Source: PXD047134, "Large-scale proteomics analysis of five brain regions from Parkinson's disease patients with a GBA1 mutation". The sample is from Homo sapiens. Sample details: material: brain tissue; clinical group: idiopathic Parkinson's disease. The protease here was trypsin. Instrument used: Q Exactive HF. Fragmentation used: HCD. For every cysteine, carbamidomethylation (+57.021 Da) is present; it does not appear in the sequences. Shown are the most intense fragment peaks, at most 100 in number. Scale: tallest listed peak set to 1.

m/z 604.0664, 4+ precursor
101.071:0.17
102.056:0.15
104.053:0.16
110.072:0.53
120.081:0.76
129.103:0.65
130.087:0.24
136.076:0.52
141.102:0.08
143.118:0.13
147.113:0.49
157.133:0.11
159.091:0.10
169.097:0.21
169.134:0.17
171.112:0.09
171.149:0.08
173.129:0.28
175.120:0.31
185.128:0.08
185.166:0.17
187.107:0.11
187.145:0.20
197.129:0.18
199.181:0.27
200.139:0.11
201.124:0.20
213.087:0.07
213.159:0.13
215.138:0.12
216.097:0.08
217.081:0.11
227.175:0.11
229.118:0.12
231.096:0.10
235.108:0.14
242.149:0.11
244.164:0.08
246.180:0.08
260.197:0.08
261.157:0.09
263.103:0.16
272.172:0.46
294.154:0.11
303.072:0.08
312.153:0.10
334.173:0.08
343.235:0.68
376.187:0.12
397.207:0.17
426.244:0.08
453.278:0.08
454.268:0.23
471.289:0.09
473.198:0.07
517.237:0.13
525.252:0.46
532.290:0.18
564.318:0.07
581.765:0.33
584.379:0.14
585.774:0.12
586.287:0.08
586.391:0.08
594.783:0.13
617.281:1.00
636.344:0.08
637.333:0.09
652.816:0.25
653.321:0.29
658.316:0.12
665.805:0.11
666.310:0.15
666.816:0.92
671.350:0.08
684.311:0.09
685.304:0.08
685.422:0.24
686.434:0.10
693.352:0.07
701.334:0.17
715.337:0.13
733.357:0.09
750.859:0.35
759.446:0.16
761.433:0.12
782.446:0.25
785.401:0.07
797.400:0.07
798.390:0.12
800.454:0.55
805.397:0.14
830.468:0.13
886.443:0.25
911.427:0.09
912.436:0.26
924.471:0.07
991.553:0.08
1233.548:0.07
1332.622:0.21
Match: KDNDFIYHEAVPALDTLQPVK
Match probability: 0.99
Mods: none | Chemical formula: C110H169N27O34 | Calculated mass: 2412.2325 Da | Precursor error: +1.6 ppm | Share of listed intensity explained: 61% | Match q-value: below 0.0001 | Observed mass: 2412.236 Da | Residues the ladder does not order: K1-D4, F5-I6, Y7-H8
Annotated peaks: immonium Q = 101.07; immonium E = 102.06; immonium H = 110.07; immonium F = 120.08; y1-H2O = 129.10; y1-NH3 = 130.09; immonium Y = 136.08; internal PA-CO = 141.10; internal AV-CO = 143.12; y1 = 147.11; internal AL-CO = 157.13; internal PA = 169.10; internal VP-CO = 169.13; internal AV = 171.11; internal AL = 185.13; internal TL-CO = 187.15; internal VP = 197.13; internal LD-CO = 201.12; internal TL = 215.14; internal DT = 217.08; internal LD = 229.12; internal DF-CO = 235.11; internal LQ = 242.15; y2 = 246.18; internal DF = 263.10; y3 = 343.24; internal DFI = 376.19; internal EAVP = 397.21; y4-NH3 = 454.27; y4 = 471.29; b4 = 473.20; b8++ = 517.24; b9++ = 581.77; y5 = 584.38; b10++ = 617.28; b11++ = 666.82; y6 = 685.42; b12++ = 715.34; b6 = 733.36; b13++ = 750.86; y7-H2O = 782.45; b14-H2O++ = 798.39; y7 = 800.45; b10 = 1233.55; b11 = 1332.62